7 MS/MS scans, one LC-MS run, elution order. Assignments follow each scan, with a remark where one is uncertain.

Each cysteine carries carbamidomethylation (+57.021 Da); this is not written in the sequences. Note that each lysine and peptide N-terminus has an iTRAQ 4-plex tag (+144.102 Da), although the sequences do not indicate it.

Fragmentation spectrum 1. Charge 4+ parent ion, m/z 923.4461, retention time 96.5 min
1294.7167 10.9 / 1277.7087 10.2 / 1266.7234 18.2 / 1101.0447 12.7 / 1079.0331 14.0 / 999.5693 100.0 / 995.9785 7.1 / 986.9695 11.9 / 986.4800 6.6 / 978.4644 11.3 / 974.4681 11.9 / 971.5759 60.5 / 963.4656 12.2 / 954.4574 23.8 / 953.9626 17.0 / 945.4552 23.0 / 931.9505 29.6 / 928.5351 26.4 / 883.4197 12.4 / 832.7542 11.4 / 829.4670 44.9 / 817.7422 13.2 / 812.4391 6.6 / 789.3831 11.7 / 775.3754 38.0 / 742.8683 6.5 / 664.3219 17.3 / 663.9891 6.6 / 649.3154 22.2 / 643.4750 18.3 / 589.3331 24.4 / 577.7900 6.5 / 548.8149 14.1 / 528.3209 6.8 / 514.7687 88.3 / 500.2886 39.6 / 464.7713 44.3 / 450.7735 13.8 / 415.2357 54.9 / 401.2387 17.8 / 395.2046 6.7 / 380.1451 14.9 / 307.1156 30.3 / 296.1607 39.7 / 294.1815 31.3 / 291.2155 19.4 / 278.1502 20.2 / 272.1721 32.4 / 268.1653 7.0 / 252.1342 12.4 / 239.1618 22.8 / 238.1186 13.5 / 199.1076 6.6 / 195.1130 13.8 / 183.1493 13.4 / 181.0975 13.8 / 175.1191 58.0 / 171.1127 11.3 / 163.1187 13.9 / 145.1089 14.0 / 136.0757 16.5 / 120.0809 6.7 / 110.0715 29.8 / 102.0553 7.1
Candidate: LRGTQEVAPPTPLT[Phospho]PTSHTANTS[Phospho]PRPVSGMER with an M+1 precursor
Probability: 0.70
Annotated peaks:
m/z 175.1191: y1
m/z 775.3754: y7
m/z 514.7687: y9(2+)
m/z 829.4670: b6
m/z 415.2357: b6(2+)
m/z 928.5351: b7
m/z 464.7713: b7(2+)
m/z 999.5693: b8
m/z 500.2886: b8(2+)
m/z 548.8149: b9(2+)
m/z 1294.7167: b11
m/z 742.8683: y14-H3PO4(2+)
m/z 953.9626: y18-H3PO4(2+)
m/z 812.4391: b6-NH3
m/z 971.5759: a8
m/z 1266.7234: a11
m/z 171.1127: int(VA)
m/z 181.0975: int(PT-H2O)
m/z 195.1130: int(PP)
m/z 199.1076: int(PT)
m/z 268.1653: int(VAP)
m/z 278.1502: int(PPT-H2O)
m/z 296.1607: int(PPT)
m/z 102.0553: Imm-E
m/z 110.0715: Imm-H
m/z 145.1089: intact tag
m/z 954.4574: y18-H3PO4(2+)+i

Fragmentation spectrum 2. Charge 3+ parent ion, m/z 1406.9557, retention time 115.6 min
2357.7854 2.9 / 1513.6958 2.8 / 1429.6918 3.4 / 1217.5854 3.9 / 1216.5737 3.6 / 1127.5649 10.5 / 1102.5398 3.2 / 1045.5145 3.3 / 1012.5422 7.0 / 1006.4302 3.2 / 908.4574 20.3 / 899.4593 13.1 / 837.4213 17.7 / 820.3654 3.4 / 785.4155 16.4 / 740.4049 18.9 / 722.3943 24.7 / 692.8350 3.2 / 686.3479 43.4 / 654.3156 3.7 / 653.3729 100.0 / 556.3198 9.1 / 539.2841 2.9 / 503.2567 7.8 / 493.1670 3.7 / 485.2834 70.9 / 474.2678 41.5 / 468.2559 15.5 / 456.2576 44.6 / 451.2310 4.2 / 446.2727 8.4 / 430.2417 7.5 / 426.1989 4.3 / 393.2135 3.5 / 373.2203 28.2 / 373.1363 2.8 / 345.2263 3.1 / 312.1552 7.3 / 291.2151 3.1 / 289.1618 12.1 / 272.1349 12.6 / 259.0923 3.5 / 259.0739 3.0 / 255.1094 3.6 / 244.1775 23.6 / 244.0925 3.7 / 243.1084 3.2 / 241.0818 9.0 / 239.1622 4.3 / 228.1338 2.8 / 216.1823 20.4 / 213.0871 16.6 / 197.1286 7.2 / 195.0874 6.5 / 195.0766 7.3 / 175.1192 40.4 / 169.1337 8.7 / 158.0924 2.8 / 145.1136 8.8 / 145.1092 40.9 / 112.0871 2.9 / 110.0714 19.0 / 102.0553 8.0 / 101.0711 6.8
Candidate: VETPDVNLDQEEEIQM[Oxidation]ETDEGQGGVNGHADS[Phospho]PAPVNR with an M+2 precursor
Probability: 0.90
Chemical formula: C166[13C]3H267N49[15N]O72PS | Calculated mass: 4215.8298 Da | Share of listed intensity explained: 90% | Cleavages seen: 15 of 36
Annotated peaks:
m/z 175.1192: y1
m/z 289.1618: y2
m/z 485.2834: y4
m/z 556.3198: y5
m/z 653.3729: y6
m/z 820.3654: y7
m/z 1006.4302: y9
m/z 244.1775: b1
m/z 373.2203: b2
m/z 474.2678: b3
m/z 686.3479: b5
m/z 785.4155: b6
m/z 899.4593: b7
m/z 1012.5422: b8
m/z 1127.5649: b9
m/z 158.0924: y1-NH3
m/z 272.1349: y2-NH3
m/z 468.2559: y4-NH3
m/z 722.3943: y7-H3PO4
m/z 837.4213: y8-H3PO4
m/z 908.4574: y9-H3PO4
m/z 1045.5145: y10-H3PO4
m/z 1102.5398: y11-H3PO4
m/z 1216.5737: y12-H3PO4
m/z 1429.6918: y15-H3PO4
m/z 456.2576: b3-H2O
m/z 216.1823: a1
m/z 345.2263: a2
m/z 446.2727: a3
m/z 169.1337: int(PV-CO)
m/z 195.0874: int(GH)
m/z 197.1286: int(PV)
m/z 213.0871: int(PD)
m/z 228.1338: int(NL)
m/z 241.0818: int(EE-H2O)
m/z 243.1084: int(GQG)
m/z 244.0925: int(DQ)
m/z 259.0923: int(EE)
m/z 312.1552: int(PDV)
m/z 373.1363: int(DQE)
m/z 426.1989: int(PDVN)
m/z 539.2841: int(PDVNL)
m/z 101.0711: Imm-Q
m/z 102.0553: Imm-E
m/z 110.0714: Imm-H
m/z 112.0871: Imm-R-NH3
m/z 145.1092: intact tag
m/z 1217.5854: y12-H3PO4+i

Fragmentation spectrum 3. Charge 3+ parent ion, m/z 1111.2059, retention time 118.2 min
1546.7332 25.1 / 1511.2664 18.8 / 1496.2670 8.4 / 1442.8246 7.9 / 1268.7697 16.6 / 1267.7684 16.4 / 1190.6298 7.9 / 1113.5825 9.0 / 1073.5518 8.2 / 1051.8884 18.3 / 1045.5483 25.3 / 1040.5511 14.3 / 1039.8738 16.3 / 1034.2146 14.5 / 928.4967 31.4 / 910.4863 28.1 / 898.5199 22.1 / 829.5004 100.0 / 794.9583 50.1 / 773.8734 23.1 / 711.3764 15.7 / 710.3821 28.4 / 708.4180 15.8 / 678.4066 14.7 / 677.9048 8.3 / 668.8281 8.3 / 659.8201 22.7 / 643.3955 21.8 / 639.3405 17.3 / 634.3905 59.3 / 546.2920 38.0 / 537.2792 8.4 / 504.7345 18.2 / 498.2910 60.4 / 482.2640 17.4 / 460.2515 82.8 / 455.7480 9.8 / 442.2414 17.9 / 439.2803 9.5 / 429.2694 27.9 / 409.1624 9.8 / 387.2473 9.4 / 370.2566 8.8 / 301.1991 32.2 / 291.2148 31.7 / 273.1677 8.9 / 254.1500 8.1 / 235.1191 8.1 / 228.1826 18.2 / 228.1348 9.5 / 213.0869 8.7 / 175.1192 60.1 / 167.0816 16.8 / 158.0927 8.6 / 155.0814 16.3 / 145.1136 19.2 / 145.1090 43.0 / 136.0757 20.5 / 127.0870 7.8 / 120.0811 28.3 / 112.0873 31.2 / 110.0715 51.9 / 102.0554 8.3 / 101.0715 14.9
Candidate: QRS[Phospho]PLSDYMNLDFSSPKS[Phospho]PKPSTR with an M+1 precursor
Probability: 0.90
Other contenders: QRSPLS[Phospho]DYMNLDFSSPKS[Phospho]PKPSTR with an M+1 precursor (prob. 0.05)
Chemical formula: C130[13C]9H226N37[15N]3O48P2S | Calculated mass: 3329.5882 Da | Share of listed intensity explained: 59% | Cleavages seen: 6 of 23
Annotated peaks for the first candidate:
m/z 175.1192: y1
m/z 460.2515: y4
m/z 829.5004: y6
m/z 273.1677: b1
m/z 429.2694: b2
m/z 504.7345: b7(2+)
m/z 158.0927: y1-NH3
m/z 442.2414: y4-H2O
m/z 898.5199: y7-H3PO4
m/z 1267.7684: y9-H3PO4
m/z 634.3905: y9-H3PO4(2+)
m/z 677.9048: y10-H3PO4(2+)
m/z 794.9583: y12-H3PO4(2+)
m/z 498.2910: b3-H3PO4
m/z 910.4863: b7-H3PO4
m/z 455.7480: b7-H3PO4(2+)
m/z 1073.5518: b8-H3PO4
m/z 537.2792: b8-H3PO4(2+)
m/z 659.8201: b10-H3PO4(2+)
m/z 1546.7332: b12-H3PO4
m/z 773.8734: b12-H3PO4(2+)
m/z 228.1348: int(NL)
m/z 370.2566: int(PK)
m/z 101.0715: Imm-Q
m/z 112.0873: Imm-R-NH3
m/z 120.0811: Imm-F
m/z 136.0757: Imm-Y
m/z 145.1090: intact tag
m/z 678.4066: y10-H3PO4(2+)+i
m/z 1268.7697: y9-H3PO4+i

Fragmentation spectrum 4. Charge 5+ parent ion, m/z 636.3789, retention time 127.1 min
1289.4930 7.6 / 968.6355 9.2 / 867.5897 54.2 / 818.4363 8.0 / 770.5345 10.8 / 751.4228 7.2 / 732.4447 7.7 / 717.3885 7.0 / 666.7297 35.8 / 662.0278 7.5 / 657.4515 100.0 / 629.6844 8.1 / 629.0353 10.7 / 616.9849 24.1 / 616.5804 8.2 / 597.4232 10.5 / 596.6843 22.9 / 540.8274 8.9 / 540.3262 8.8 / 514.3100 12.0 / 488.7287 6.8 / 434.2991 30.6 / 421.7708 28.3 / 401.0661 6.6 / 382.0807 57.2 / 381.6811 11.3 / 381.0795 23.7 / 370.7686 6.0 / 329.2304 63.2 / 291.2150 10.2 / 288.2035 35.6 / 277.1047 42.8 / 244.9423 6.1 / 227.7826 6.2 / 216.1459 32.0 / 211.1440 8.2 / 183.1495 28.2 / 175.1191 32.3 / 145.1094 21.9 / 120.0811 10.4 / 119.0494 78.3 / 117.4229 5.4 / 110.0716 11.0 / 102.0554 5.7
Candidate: AIPSGKPAS[Phospho]PVLRNEPLLTPIPLKR with an M+1 precursor
Probability: 0.70
Other contenders: AIPSGKPAS[Phospho]PVLRN[Deamidated]EPLLTPIPLKR (prob. 0.10); AIPS[Phospho]GKPASPVLRNEPLLTPIPLKR with an M+1 precursor (prob. 0.05)
Annotated peaks for the first candidate:
m/z 175.1191: y1
m/z 657.4515: y4
m/z 770.5345: y5
m/z 867.5897: y6
m/z 434.2991: y6(2+)
m/z 968.6355: y7
m/z 216.1459: b1
m/z 329.2304: b2
m/z 421.7708: b6(2+)
m/z 540.3262: b9-H3PO4(2+)
m/z 616.5804: parent-H3PO4(5+)
m/z 183.1495: int(IP-CO)
m/z 211.1440: int(IP)
m/z 514.3100: int(PSGK)
m/z 102.0554: Imm-E
m/z 145.1094: intact tag
m/z 540.8274: b9-H3PO4(2+)+i

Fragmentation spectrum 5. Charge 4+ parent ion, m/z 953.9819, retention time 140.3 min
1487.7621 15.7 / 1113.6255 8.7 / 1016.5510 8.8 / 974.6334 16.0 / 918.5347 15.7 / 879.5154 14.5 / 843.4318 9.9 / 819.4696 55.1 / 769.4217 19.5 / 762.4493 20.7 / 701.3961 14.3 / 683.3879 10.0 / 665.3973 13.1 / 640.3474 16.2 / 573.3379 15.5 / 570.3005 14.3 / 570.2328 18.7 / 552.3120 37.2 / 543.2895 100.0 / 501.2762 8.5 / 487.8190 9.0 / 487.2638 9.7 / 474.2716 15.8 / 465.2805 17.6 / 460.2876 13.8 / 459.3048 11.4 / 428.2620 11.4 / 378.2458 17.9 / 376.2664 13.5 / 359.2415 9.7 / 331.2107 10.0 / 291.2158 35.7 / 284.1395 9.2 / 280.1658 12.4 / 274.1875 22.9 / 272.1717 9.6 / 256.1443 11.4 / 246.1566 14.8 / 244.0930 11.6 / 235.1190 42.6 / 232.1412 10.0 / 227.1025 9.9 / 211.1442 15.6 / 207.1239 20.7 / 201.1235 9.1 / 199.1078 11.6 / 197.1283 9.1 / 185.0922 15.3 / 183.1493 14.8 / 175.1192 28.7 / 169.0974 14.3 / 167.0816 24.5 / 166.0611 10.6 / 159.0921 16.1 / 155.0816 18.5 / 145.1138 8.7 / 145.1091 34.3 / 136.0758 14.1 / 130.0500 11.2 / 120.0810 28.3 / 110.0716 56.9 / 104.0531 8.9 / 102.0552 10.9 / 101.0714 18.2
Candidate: TLS[Phospho]DPPS[Phospho]PLPHGPPNKGAIPWGNDVGPLSSSK with an M+1 precursor
Probability: 0.80
Other contenders: TLS[Phospho]DPPS[Phospho]PLPHGPPN[Deamidated]KGAIPWGNDVGPLSSSK (prob. 0.05)
Annotated peaks for the first candidate:
m/z 291.2158: y1
m/z 378.2458: y2
m/z 465.2805: y3
m/z 552.3120: y4
m/z 665.3973: y5
m/z 762.4493: y6
m/z 819.4696: y7
m/z 918.5347: y8
m/z 1487.7621: y13
m/z 246.1566: b1
m/z 359.2415: b2
m/z 274.1875: y1-NH3
m/z 1016.5510: y9-NH3
m/z 428.2620: b3-H3PO4
m/z 543.2895: b4-H3PO4
m/z 640.3474: b5-H3PO4
m/z 155.0816: int(GP)
m/z 183.1493: int(PL-CO)
m/z 201.1235: int(LS)
m/z 207.1239: int(PH-CO)
m/z 211.1442: int(PL)
m/z 235.1190: int(PH)
m/z 256.1443: int(PW-CO)
m/z 284.1395: int(PW)
m/z 570.2328: int(PWGND)
m/z 110.0716: Imm-H
m/z 159.0921: Imm-W
m/z 145.1091: intact tag

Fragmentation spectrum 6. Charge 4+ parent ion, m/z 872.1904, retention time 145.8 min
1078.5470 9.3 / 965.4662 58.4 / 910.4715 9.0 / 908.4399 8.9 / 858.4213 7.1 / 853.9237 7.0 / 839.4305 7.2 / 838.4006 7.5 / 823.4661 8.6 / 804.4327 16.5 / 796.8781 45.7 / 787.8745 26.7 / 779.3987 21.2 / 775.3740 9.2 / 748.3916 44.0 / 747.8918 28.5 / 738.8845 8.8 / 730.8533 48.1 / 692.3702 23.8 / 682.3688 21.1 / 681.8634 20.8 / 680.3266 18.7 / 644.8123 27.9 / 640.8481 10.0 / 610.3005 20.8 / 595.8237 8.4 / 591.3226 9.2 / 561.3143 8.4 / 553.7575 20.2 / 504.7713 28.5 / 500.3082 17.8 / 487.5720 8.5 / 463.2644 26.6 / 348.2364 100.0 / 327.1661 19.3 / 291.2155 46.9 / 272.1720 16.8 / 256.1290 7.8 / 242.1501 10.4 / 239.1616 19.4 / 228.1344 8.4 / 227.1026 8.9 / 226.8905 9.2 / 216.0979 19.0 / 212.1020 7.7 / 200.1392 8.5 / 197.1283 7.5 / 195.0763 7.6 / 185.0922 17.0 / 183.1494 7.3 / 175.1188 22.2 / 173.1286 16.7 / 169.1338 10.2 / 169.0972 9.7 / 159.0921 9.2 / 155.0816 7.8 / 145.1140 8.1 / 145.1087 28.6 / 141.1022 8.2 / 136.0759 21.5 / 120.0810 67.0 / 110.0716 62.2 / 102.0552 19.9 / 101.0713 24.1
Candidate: AQRPNS[Phospho]LDLSATNILDGSSIQIGESTQDGK with an M+2 precursor
Probability: 0.85
Chemical formula: C136[13C]6H240N41[15N]2O56P | Calculated mass: 3482.7134 Da | Share of listed intensity explained: 61% | Cleavages seen: 13 of 29
Annotated peaks:
m/z 291.2155: y1
m/z 348.2364: y2
m/z 463.2644: y3
m/z 591.3226: y4
m/z 692.3702: y5
m/z 779.3987: y6
m/z 908.4399: y7
m/z 965.4662: y8
m/z 1078.5470: y9
m/z 500.3082: b3
m/z 553.7575: b8(2+)
m/z 610.3005: b9(2+)
m/z 796.8781: b13(2+)
m/z 504.7713: b8-H3PO4(2+)
m/z 561.3143: b9-H3PO4(2+)
m/z 644.8123: b10-H2O(2+)
m/z 680.3266: b11-H2O(2+)
m/z 730.8533: b12-H2O(2+)
m/z 747.8918: b13-H3PO4(2+)
m/z 787.8745: b13-H2O(2+)
m/z 804.4327: b14-H3PO4(2+)
m/z 200.1392: int(NI-CO)
m/z 212.1020: int(PN)
m/z 216.0979: int(TN)
m/z 228.1344: int(NI)
m/z 242.1501: int(IQ)
m/z 101.0713: Imm-Q
m/z 102.0552: Imm-E
m/z 145.1087: intact tag
m/z 748.3916: b13-H3PO4(2+)+i

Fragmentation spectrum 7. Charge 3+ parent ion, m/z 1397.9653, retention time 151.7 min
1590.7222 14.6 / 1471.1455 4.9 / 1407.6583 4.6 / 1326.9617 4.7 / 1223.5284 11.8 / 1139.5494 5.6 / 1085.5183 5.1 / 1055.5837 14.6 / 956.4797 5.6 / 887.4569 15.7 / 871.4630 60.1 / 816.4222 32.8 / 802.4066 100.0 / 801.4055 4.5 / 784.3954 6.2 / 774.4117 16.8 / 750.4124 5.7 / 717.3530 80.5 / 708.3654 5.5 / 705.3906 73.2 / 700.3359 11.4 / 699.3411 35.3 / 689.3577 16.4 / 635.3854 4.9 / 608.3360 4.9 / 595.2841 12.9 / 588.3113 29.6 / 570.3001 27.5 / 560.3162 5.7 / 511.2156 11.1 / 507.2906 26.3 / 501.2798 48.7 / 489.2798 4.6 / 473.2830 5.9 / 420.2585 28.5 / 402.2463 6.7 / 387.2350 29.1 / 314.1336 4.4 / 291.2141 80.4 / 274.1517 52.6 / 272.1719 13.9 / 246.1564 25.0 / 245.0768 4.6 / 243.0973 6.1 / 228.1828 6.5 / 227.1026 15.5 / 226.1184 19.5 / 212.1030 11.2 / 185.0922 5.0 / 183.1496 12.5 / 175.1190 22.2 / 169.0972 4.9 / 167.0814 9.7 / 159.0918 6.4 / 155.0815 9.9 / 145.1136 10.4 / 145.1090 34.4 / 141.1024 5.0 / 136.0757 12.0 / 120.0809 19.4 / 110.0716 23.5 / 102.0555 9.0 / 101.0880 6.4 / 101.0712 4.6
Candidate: ELNSEVAS[Phospho]ETESTVDSEFSRPQFEDLAPS[Phospho]PTSEK with an M+1 precursor
Probability: 0.60
Other contenders: ELNSEVASET[Phospho]ESTVDSEFSRPQFEDLAPS[Phospho]PTSEK with an M+1 precursor (prob. 0.15); ELNSEVASETES[Phospho]TVDSEFSRPQFEDLAPS[Phospho]PTSEK with an M+1 precursor (prob. 0.15); ELNSEVASETEST[Phospho]VDSEFSRPQFEDLAPS[Phospho]PTSEK with an M+1 precursor (prob. 0.05)
Annotated peaks for the first candidate:
m/z 291.2141: y1
m/z 420.2585: y2
m/z 507.2906: y3
m/z 608.3360: y4
m/z 705.3906: y5
m/z 274.1517: b1
m/z 387.2350: b2
m/z 501.2798: b3
m/z 588.3113: b4
m/z 717.3530: b5
m/z 816.4222: b6
m/z 887.4569: b7
m/z 402.2463: y2-H2O
m/z 489.2798: y3-H2O
m/z 774.4117: y6-H3PO4
m/z 871.4630: y7-H3PO4
m/z 1055.5837: y9-H3PO4
m/z 1139.5494: y19-H3PO4(2+)
m/z 570.3001: b4-H2O
m/z 699.3411: b5-H2O
m/z 700.3359: b5-NH3
m/z 956.4797: b8-H3PO4
m/z 1085.5183: b9-H3PO4
m/z 246.1564: a1
m/z 473.2830: a3
m/z 560.3162: a4
m/z 689.3577: a5
m/z 141.1024: int(AP-CO)
m/z 169.0972: int(AP)
m/z 226.1184: int(PQ)
m/z 245.0768: int(ED)
m/z 101.0712: Imm-Q
m/z 102.0555: Imm-E
m/z 120.0809: Imm-F
m/z 145.1090: intact tag

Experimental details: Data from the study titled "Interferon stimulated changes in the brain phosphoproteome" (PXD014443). The biological material was derived from Mus musculus. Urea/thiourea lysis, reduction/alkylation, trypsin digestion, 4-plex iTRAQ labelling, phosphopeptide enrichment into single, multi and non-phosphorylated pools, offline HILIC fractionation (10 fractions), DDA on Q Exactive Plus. Sample conditions: material: primary astrocytes; extract: singly phosphorylated peptides; fraction: 2. Peptides were generated by digestion with trypsin.